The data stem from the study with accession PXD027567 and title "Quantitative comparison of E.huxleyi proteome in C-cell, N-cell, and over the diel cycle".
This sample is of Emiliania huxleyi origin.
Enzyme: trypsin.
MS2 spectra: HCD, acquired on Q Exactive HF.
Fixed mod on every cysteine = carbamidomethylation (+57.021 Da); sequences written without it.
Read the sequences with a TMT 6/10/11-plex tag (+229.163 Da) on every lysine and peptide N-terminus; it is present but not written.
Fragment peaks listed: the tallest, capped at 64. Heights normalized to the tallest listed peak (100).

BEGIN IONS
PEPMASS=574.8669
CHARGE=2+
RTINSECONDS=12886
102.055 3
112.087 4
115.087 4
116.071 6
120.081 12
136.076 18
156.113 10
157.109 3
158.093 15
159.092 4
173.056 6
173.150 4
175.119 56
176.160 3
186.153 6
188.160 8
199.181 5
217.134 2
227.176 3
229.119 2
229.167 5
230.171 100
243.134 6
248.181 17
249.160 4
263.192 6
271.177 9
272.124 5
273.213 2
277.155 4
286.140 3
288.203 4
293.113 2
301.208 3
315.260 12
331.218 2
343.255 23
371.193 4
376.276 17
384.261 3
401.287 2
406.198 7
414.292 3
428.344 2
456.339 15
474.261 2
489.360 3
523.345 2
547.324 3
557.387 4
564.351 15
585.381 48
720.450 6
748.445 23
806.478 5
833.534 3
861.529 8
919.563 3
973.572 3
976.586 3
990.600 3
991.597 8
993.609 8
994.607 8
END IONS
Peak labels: 102.06 imm. E | 112.09 imm. R-NH3 | 136.08 imm. Y | 157.11 y1-H2O | 158.09 y1-NH3 | 175.12 y1 | 199.18 internal LL-CO | 227.18 internal LL | 230.17 intact tag | 243.13 internal LE | 249.16 internal YL-CO | 271.18 y2-NH3 | 277.16 internal YL | 288.20 y2 | 293.11 internal EY | 315.26 a1 | 343.26 b1 | 384.26 y3-NH3 | 401.29 y3 | 406.20 internal LEY | 428.34 a2 | 456.34 b2 | 547.32 y4-NH3 | 557.39 a3 | 564.35 y4 | 585.38 b3 | 720.45 a4 | 748.45 b4 | 806.48 y6 | 833.53 a5 | 861.53 b5
Interpretation: LLEYLLR - high, 99%
PTMs: only the fixed ones; Calculated monoisotopic mass: 1147.7168 Da; Bond coverage: 6 of 6; Order not fixed by the main ion series: none